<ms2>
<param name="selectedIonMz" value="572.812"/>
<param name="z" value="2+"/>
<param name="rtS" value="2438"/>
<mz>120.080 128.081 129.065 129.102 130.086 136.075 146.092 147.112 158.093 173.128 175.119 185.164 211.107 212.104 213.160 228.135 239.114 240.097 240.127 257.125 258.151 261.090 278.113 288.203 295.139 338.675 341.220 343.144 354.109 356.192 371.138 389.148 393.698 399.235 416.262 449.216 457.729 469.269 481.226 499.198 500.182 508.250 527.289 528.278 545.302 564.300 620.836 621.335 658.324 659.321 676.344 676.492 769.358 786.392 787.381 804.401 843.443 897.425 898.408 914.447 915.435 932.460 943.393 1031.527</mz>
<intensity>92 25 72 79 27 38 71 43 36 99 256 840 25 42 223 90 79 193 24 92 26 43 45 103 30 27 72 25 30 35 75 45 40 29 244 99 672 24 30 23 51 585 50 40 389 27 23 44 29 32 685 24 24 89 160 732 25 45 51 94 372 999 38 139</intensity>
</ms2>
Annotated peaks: 158.093 = y1-NH3, 175.119 = y1, 185.164 = a2, 213.160 = b2, 228.135 = internal-VQ, 257.125 = internal-QQ, 261.090 = internal-ME, 288.203 = y2, 338.675 = y5^2, 341.220 = b3, 356.192 = internal-VQQ, 371.138 = internal-QME-H2O, 389.148 = internal-QME, 393.698 = y6-H2O^2, 399.235 = y3-NH3, 416.262 = y3, 457.729 = y7-H2O^2, 527.289 = y4-H2O, 528.278 = y4-NH3, 545.302 = y4, 564.300 = prec-NH3^2, 659.321 = y5-NH3, 676.344 = y5, 786.392 = y6-H2O, 787.381 = y6-NH3, 804.401 = y6, 914.447 = y7-H2O, 915.435 = y7-NH3, 932.460 = y7, 1031.527 = y8
Candidate: LVQQMEQLR (confident, 99%)
Monoisotopic mass: 1143.6070 Da
Matched intensity: 76%
Taxon: Homo sapiens
Termini: one end was not made by the enzyme
Order not fixed by the main ion series: none

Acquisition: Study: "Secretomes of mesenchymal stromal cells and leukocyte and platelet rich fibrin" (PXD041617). The sample was sourced from Homo sapiens. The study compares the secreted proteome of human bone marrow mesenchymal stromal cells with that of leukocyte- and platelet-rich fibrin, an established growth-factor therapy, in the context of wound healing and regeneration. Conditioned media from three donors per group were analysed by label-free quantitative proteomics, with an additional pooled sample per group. Digestion protease: trypsin. Peptides were fragmented with HCD and the spectra were recorded on LTQ Orbitrap Elite.